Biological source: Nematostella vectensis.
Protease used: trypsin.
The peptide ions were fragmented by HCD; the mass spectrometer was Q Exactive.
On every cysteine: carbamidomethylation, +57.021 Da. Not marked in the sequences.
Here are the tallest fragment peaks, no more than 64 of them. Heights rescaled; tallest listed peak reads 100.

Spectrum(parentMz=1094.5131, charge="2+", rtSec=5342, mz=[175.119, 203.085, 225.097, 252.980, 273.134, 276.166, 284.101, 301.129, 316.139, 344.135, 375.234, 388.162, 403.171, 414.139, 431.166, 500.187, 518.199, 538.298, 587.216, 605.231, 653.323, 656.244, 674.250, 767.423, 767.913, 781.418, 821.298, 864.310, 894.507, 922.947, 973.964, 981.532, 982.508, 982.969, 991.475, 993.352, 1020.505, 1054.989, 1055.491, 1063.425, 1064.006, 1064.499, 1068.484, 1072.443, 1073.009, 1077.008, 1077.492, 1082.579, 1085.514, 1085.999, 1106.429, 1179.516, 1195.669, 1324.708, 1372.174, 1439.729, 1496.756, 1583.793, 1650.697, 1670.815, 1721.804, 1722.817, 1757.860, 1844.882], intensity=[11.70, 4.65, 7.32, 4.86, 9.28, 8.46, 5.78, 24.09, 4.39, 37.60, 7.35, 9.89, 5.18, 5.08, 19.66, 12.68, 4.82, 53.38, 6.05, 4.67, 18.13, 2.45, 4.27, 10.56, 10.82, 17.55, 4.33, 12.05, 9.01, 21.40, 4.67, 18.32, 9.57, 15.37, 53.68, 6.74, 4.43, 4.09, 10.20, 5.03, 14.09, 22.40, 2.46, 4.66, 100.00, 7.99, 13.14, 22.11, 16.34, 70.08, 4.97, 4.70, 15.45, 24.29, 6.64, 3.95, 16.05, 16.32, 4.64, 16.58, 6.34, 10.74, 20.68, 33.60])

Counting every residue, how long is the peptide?
It contains 19 residues.

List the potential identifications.
[Carbamyl]-YHSSSSGDELTSLKDYVTR
P(correct): 90%

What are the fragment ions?
y(1) = 175.12, internal-HS = 225.10, y(2) = 276.17, a(2) = 316.14, b(2) = 344.14, y(3) = 375.23, a(3) = 403.17, b(3) = 431.17, b(4)-H2O = 500.19, b(4) = 518.20, y(4) = 538.30, b(5)-H2O = 587.22, b(5) = 605.23, y(5) = 653.32, b(6)-H2O = 674.25, y(6) = 781.42, b(8) = 864.31, y(7) = 894.51, y(17)++ = 922.95, y(8) = 981.53, y(18)-NH3++ = 982.97, y(18)++ = 991.48, b(9) = 993.35, y(9) = 1082.58, precursor-H2O++ = 1085.51, precursor-NH3++ = 1086.00, b(10) = 1106.43, y(10) = 1195.67, y(11) = 1324.71, y(12) = 1439.73, y(13) = 1496.76, y(14) = 1583.79, y(15) = 1670.82, y(16) = 1757.86, y(17) = 1844.88

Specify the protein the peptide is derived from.
Histidine kinase/HSP90-like ATPase domain-containing protein (NEMVEDRAFT_v1g178640, A7RJ66), residues 459 to 477 (not unique: other genes encoding it, 1).